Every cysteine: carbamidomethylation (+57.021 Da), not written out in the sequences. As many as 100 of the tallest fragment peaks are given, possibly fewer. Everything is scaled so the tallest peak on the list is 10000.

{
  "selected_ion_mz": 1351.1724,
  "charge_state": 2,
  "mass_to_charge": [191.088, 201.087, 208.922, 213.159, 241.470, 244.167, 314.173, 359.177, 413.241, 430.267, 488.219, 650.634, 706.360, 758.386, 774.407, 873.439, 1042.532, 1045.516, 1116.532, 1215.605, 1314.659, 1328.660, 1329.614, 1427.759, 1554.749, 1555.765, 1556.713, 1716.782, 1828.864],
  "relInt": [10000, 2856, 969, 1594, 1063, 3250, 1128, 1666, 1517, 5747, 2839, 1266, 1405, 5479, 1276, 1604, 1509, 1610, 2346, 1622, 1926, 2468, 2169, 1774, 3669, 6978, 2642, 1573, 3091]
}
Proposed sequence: NMITGAAQMDGAILVVAATDGPMPQTK, high, 90%
Chemical formula: C114H193N31O38S3
Error: +0.6 ppm
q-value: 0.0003
Protein's organism: Streptomyces rimosus
Residues the ladder does not order: N1-I3, T4-I13, A18-D20, G21-K27
Explained peaks:
y7+	758.386
y10+	1045.516
y11+	1116.532
y12+	1215.605
y13+	1314.659
y14+	1427.759
b3+	359.177

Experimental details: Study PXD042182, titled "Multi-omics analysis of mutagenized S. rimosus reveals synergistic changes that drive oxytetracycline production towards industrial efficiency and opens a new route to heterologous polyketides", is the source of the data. Taxonomy: Streptomyces rimosus subsp. rimosus. Conditions of this sample: material: cells. Protease for the digest: trypsin. Recorded on Q Exactive HF. Fragment m/z values are singly charged equivalents where a charge could be assigned, and as recorded otherwise.